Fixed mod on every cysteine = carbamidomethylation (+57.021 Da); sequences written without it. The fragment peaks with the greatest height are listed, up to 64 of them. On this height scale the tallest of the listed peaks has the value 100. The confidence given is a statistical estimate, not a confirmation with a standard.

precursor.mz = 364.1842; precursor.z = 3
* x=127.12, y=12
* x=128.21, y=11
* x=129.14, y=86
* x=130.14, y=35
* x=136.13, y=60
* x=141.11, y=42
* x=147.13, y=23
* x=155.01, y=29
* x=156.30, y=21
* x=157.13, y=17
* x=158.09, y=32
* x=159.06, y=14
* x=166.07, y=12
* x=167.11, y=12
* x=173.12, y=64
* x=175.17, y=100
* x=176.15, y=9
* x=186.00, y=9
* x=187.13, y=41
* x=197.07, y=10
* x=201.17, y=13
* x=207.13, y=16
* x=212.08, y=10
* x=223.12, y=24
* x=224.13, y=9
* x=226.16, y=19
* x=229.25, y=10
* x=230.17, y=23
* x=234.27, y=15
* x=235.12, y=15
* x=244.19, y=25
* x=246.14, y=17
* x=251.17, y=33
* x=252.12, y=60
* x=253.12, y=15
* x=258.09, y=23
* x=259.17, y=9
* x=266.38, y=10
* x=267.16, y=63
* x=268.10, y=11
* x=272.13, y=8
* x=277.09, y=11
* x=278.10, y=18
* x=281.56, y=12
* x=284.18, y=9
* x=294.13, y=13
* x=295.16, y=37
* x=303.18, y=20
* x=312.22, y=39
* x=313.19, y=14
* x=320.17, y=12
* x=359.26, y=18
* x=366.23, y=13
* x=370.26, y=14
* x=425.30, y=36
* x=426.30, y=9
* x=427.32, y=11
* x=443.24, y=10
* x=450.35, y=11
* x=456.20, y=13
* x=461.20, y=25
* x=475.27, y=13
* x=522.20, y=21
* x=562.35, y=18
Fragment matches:
* 147.13 = y1 +K
* 252.12 = y4^2 +LNQ
* 187.13 = b3^2 +EKD
* 295.16 = b5^2 +SE
* 129.14 = y1-H2O
* 230.17 = a2
First choice: EKDSELNQK (prob. 35%); alternatively ADGGDIHIHR (prob. 20%)
Another sequence also explains some of the peaks.
Measured neutral mass: 1089.531 Da

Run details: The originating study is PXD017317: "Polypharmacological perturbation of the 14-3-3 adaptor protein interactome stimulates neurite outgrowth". Source organism: Rattus norvegicus. The sample: material: cortical neuron lysate; time: 7 days in vitro; extract: GST-14-3-3 epsilon pull-down. Peptides were produced with trypsin as the protease. Mass spectrometer used: Orbitrap Fusion. Fragment tolerance: 0.5 m/z.